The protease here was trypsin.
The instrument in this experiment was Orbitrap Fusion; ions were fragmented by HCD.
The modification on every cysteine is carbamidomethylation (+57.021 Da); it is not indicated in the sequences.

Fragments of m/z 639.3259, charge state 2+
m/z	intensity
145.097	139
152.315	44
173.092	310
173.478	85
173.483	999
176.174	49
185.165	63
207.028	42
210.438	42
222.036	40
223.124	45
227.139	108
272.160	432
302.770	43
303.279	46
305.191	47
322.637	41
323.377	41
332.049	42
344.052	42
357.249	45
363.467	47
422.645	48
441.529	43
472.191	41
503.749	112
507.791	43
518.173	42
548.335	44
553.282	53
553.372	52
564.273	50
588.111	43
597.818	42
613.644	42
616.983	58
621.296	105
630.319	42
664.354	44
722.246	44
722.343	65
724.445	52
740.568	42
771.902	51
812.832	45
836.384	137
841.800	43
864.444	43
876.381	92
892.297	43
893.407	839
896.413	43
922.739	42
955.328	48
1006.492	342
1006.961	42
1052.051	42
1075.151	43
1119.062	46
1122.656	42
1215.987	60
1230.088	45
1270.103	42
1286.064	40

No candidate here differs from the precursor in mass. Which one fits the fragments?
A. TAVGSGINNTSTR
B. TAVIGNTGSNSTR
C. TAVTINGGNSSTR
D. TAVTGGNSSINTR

B fits best.

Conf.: 99%
Peaks accounted for: 564.273 y5, 621.296 y6, 722.343 y7, 836.384 y8, 893.407 y9, 1006.492 y10, 503.749 y10²⁺, 553.282 y11²⁺, 173.092 b2, 272.160 b3, 876.381 y9-NH3, 145.097 a2, 630.319 precursor-H2O²⁺